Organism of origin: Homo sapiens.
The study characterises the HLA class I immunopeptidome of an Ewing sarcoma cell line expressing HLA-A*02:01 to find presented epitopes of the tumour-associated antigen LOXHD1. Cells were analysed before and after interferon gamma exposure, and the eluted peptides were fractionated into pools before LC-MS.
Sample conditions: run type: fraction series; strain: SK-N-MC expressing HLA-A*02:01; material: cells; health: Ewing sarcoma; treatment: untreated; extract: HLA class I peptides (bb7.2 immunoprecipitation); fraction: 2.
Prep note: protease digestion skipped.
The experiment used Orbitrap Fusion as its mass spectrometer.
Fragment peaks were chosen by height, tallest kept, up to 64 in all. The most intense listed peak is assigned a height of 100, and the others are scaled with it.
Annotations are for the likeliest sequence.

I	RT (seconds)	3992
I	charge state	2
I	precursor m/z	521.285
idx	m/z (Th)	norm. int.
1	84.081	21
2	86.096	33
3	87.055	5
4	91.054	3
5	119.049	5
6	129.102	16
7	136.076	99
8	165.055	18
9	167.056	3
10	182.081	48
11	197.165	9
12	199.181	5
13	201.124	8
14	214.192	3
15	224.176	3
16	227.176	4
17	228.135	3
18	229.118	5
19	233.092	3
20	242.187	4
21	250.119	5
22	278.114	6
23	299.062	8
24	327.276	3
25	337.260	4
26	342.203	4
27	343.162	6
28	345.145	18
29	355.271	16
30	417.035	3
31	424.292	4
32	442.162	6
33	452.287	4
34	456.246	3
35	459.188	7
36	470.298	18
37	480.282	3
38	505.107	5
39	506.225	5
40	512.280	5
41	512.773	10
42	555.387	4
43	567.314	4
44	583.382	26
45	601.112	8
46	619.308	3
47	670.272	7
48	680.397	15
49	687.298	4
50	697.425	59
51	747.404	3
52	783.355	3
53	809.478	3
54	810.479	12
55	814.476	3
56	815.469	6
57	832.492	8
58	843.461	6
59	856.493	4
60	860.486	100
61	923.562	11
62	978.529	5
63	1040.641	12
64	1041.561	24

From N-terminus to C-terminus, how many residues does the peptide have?
Peptide length = 8 residues.

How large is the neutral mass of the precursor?
1040.555 Da. Working: subtract the proton mass 1.00728 from the m/z, then multiply by 2.

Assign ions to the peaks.
mz,ion
182.081,y1 +Y
345.145,y2 +Y
459.188,y3 +N
687.298,y5 +DI
242.187,b2 +KI
355.271,b3 +I
470.298,b4 +D
583.382,b5 +I
697.425,b6 +N
860.486,b7 +Y
442.162,y3-NH3
670.272,y5-NH3
783.355,y6-NH3
224.176,b2-H2O
337.260,b3-H2O
452.287,b4-H2O
680.397,b6-NH3
843.461,b7-NH3
214.192,a2
327.276,a3
555.387,a5
832.492,a7
512.280,precursor-H2O++
512.773,precursor-NH3++
1041.561,precursor
199.181,int II-CO
201.124,int ID-CO
227.176,int II
228.135,int IN
229.118,int ID
250.119,int NY-CO
278.114,int NY
342.203,int IID
343.162,int DIN
456.246,int IDIN
506.225,int DINY
84.081,Imm-K-NH3
86.096,Imm-L/I
87.055,Imm-N
136.076,Imm-Y

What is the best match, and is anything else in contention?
{"KIIDINYY": "99%"}

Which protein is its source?
Ribonucleoside-diphosphate reductase large subunit (RRM1, P23921), residues 479 to 486.

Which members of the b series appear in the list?
b2, b3, b4, b5, b6 and b7.

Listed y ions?
y1, y2, y3 and y5.

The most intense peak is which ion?
m/z 860.486 is labelled b7, which refers to the first 7 residues (KIIDINY), charge 1+.